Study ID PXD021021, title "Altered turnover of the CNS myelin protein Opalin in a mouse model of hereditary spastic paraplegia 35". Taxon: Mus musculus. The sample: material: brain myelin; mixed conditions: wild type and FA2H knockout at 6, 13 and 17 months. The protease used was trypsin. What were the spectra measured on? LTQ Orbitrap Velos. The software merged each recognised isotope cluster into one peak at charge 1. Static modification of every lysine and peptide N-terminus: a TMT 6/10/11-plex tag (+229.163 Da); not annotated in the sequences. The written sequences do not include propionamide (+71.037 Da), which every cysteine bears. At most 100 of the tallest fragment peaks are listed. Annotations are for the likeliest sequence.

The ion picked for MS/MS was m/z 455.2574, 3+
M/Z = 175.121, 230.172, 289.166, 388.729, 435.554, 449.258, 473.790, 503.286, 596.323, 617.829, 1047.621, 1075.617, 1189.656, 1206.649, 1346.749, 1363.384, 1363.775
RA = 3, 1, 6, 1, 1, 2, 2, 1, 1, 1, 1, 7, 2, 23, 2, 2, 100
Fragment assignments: y1 175.121, tag ion 230.172, y2 289.166, p-H2O^3 449.258, b4^2 473.790, y6^2 503.286, a5 1047.621, b5 1075.617, b6 1189.656, p 1363.775
Leading candidate: EKETENR
How sure: 0.90
Formula: C51[13C]8H100N14[15N]2O20
Theoretical neutral mass: 1362.7509 Da
Mass error: -0.4 ppm
Matched intensity: 80%
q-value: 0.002
Protein match: Sodium/myo-inositol cotransporter (Slc5a3, Q9JKZ2)
Position in protein: 645-651